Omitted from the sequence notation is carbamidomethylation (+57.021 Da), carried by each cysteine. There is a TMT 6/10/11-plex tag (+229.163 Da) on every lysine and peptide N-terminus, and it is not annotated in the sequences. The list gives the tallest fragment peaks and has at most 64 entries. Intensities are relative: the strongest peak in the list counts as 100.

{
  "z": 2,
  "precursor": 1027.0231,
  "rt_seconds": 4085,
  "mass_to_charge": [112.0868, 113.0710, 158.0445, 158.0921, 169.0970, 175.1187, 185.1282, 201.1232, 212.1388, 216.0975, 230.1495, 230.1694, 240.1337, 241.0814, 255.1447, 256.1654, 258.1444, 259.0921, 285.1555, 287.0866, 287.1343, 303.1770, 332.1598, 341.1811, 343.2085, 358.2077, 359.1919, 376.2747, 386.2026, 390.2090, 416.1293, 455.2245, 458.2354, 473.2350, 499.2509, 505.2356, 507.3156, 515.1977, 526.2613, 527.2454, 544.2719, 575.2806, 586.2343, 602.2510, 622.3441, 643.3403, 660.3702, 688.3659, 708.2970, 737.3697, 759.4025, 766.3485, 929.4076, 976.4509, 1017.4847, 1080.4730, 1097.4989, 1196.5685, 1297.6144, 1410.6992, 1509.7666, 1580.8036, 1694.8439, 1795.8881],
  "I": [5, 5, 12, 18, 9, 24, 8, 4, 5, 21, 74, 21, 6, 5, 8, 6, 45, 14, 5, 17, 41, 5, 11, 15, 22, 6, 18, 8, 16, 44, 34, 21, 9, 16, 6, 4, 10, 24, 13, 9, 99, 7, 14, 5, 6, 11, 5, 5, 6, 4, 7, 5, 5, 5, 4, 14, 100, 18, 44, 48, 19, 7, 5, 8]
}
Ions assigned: y1 +K 376.27; y2 +M 507.32; y3 +D 622.34; y4 +D 737.37; b3 +GCQ 575.28; b4 +I 688.37; b5 +A 759.40; b7 +EE 1017.48; a4 660.37; whole tag 230.17
Hits:
1. GCQIAEESLVDDMK (high, 90%)
PTMs: only the fixed ones | Molecular formula: C80[13C]8H147N19[15N]2O30S2 | Mass error: +2.1 ppm | Bond coverage: 8 of 13 | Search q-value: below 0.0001 | Neutral mass: 2052.032 Da

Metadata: In terms of species, the sample is from Drosophila melanogaster. Recorded for this sample: material: embryos; time: 18-24 h after egg laying; extract: anti-HA immunoprecipitation; mixed conditions: BRWD3-HA IP and Oregon-R control IP, 3 replicates each. Protease: trypsin. Fragmentation: HCD; instrument: Orbitrap Fusion.